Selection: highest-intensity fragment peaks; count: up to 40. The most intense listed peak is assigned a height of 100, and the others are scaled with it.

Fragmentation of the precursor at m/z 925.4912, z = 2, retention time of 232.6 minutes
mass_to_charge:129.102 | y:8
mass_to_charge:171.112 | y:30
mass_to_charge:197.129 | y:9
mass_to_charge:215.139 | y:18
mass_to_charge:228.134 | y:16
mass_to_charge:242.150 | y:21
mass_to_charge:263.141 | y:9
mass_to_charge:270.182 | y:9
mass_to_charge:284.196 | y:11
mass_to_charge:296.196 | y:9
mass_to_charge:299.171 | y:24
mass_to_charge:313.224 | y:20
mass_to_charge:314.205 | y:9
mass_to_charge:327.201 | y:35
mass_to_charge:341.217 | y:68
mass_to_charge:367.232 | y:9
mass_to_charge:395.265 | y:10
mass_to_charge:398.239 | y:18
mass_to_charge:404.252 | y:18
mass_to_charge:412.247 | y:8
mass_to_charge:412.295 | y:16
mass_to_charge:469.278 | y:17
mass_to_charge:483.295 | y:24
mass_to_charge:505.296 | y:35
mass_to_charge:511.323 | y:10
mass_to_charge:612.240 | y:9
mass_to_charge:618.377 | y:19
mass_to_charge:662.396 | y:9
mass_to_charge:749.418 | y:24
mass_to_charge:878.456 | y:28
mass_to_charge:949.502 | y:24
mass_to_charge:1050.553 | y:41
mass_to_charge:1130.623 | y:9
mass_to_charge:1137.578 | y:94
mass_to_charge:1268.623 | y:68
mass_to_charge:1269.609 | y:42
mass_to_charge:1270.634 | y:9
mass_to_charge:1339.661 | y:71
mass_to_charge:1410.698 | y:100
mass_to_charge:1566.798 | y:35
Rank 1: VAIGVAAMSTAEMLTSGLK
ID confidence: high, 99%
Mods: none
Error: -0.6 ppm
Backbone bonds with an ion: 14 of 18
Source protein: Eukaryotic translation initiation factor 2D (EIF2D, P41214)
Order not shown by the fragments: V1-A2, S16-K19
Ion assignments:
mass_to_charge:129.102 | y:8 | label:y1-H2O
mass_to_charge:171.112 | y:30 | label:b2
mass_to_charge:197.129 | y:9 | label:internal-LT-H2O
mass_to_charge:215.139 | y:18 | label:internal-LT
mass_to_charge:228.134 | y:16 | label:internal-GVA
mass_to_charge:242.150 | y:21 | label:internal-AIG
mass_to_charge:263.141 | y:9 | label:?
mass_to_charge:270.182 | y:9 | label:internal-IGV
mass_to_charge:284.196 | y:11 | label:b3
mass_to_charge:296.196 | y:9 | label:?
mass_to_charge:299.171 | y:24 | label:internal-GVAA
mass_to_charge:313.224 | y:20 | label:a4
mass_to_charge:314.205 | y:9 | label:?
mass_to_charge:327.201 | y:35 | label:?
mass_to_charge:341.217 | y:68 | label:b4
mass_to_charge:367.232 | y:9 | label:?
mass_to_charge:395.265 | y:10 | label:?
mass_to_charge:398.239 | y:18 | label:?
mass_to_charge:404.252 | y:18 | label:y4
mass_to_charge:412.247 | y:8 | label:?
mass_to_charge:412.295 | y:16 | label:?
mass_to_charge:469.278 | y:17 | label:?
mass_to_charge:483.295 | y:24 | label:?
mass_to_charge:505.296 | y:35 | label:y5
mass_to_charge:511.323 | y:10 | label:b6
mass_to_charge:612.240 | y:9 | label:?
mass_to_charge:618.377 | y:19 | label:y6
mass_to_charge:662.396 | y:9 | label:?
mass_to_charge:749.418 | y:24 | label:y7
mass_to_charge:878.456 | y:28 | label:y8
mass_to_charge:949.502 | y:24 | label:y9
mass_to_charge:1050.553 | y:41 | label:y10
mass_to_charge:1130.623 | y:9 | label:?
mass_to_charge:1137.578 | y:94 | label:y11
mass_to_charge:1268.623 | y:68 | label:y12
mass_to_charge:1269.609 | y:42 | label:?
mass_to_charge:1270.634 | y:9 | label:?
mass_to_charge:1339.661 | y:71 | label:y13
mass_to_charge:1410.698 | y:100 | label:y14
mass_to_charge:1566.798 | y:35 | label:y16

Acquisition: The sample was prepared from Homo sapiens. Fragmentation: HCD.